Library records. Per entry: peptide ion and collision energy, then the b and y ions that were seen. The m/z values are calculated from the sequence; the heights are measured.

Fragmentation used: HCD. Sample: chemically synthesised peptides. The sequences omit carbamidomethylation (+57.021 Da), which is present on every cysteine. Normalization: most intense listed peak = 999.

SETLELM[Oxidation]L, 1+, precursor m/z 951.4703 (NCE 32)
217.0819,"300" <b(2)>
279.1373,"929" <y(2)>
318.1296,"999" <b(3)>
392.2214,"839" <y(3)>
431.2137,"390" <b(4)>
560.2562,"659" <b(5)>
673.3403,"190" <b(6)>

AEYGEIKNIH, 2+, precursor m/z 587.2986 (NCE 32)
156.0768,"849" <y(1)>
201.0870,"619" <b(2)>
269.1608,"110" <y(2)>
312.6950,"30" <y(5)^2+>
364.1503,"60" <b(3)>
377.2163,"20" <y(6)^2+>
383.2037,"220" <y(3)>
405.7271,"320" <y(7)^2+>
421.1718,"50" <b(4)>
487.2587,"999" <y(8)^2+>
511.2987,"330" <y(4)>
550.2144,"100" <b(5)>
551.7800,"130" <y(9)^2+>
624.3828,"300" <y(5)>
663.2985,"50" <b(6)>
753.4254,"110" <y(6)>
810.4468,"599" <y(7)>
905.4363,"130" <b(8)>
973.5101,"430" <y(8)>
1018.5204,"130" <b(9)>

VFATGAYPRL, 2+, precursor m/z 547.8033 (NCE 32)
247.1441,"410" <b(2)>
318.1812,"90" <b(3)>
385.2558,"110" <y(3)>
547.2875,"40" <b(6)>
548.3191,"270" <y(4)>
619.3562,"120" <y(5)>
676.3777,"450" <y(6)>
777.4254,"569" <y(7)>
848.4625,"999" <y(8)>
995.5309,"140" <y(9)>

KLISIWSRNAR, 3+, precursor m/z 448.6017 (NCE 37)
175.1190,"230" <y(1)>
242.1863,"40" <b(2)>
246.1561,"40" <y(2)>
302.1697,"20" <y(5)^2+>
355.2704,"20" <b(3)>
360.1990,"70" <y(3)>
395.2094,"80" <y(6)^2+>
451.7514,"70" <y(7)^2+>
495.2674,"490" <y(8)^2+>
551.8094,"999" <y(9)^2+>
603.3322,"40" <y(5)>
608.3515,"859" <y(10)^2+>
789.4114,"60" <y(6)>
902.4955,"20" <y(7)>
989.5275,"50" <y(8)>